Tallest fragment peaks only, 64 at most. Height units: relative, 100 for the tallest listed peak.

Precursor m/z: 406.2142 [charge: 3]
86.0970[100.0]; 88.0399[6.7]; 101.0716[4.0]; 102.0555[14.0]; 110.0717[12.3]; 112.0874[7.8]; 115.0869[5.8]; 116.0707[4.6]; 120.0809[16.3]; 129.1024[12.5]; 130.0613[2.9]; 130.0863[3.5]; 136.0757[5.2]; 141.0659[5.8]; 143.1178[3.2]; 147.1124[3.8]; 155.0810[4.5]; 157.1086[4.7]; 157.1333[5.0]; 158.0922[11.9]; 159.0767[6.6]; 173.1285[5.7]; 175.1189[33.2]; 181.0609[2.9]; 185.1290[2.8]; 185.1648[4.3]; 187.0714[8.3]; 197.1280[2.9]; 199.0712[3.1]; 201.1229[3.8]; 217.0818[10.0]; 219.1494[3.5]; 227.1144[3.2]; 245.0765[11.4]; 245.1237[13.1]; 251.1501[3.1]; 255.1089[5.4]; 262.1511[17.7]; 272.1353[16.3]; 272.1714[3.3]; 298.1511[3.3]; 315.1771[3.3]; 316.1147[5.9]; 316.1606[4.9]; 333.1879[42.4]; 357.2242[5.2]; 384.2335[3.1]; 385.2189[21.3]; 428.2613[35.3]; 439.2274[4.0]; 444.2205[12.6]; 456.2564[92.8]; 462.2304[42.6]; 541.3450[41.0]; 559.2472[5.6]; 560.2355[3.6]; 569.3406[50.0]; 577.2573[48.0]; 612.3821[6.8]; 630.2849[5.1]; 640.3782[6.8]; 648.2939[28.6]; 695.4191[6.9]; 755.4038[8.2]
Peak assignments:
imm. L/I 86.0970
b4 456.2564
b5 569.3406
y5 577.2573
y4 462.2304
y3 333.1879
a5 541.3450
a4 428.2613
y1 175.1189
y6 648.2939
b3 385.2189
y2 262.1511
b2 272.1353
imm. E 102.0555
y2-NH3 245.1237
y4-H2O 444.2205
y1-NH3 158.0922
int. DE 245.0765
int. DE-CO 217.0818
int. AD 187.0714
b7 755.4038
imm. R-NH3 112.0874
a6 612.3821
b6 640.3782
imm. D 88.0399
int. AS 159.0767
int. ADE 316.1147
int. AS-H2O 141.0659
y5-H2O 559.2472
b2-NH3 255.1089
a3 357.2242
y6-H2O 630.2849
int. LA-CO 157.1333
y3-NH3 316.1606
y1-H2O 157.1086
b4-NH3 439.2274
y5-NH3 560.2355
y3-H2O 315.1771
int. LA 185.1290
Candidate: RDLALADEASR
Confidence: 99%
Mods: none | Formula: C49H85N17O19 | Calculated mass: 1215.6208 Da | Error: +0.0 ppm | Matched intensity: 86% | From protein: NAD-dependent protein deacylase sirtuin-6 (SIRT6, Q8N6T7) | Residues: 195-205 | Species: Homo sapiens | Precursor neutral mass: 1215.621 Da | Termini: one end was not made by the enzyme | Stretches of unproven order: R1-D2

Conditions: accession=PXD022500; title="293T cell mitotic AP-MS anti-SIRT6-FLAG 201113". Sample from Homo sapiens. Sample conditions: strain: HEK293T; material: cells; treatment: paclitaxel (mitotic arrest); time: mitosis; medium: DMEM with 10% fetal bovine serum; extract: anti-FLAG immunoprecipitation, in-gel digest. Protein digestion was performed with trypsin. These are HCD spectra acquired on Q Exactive HF.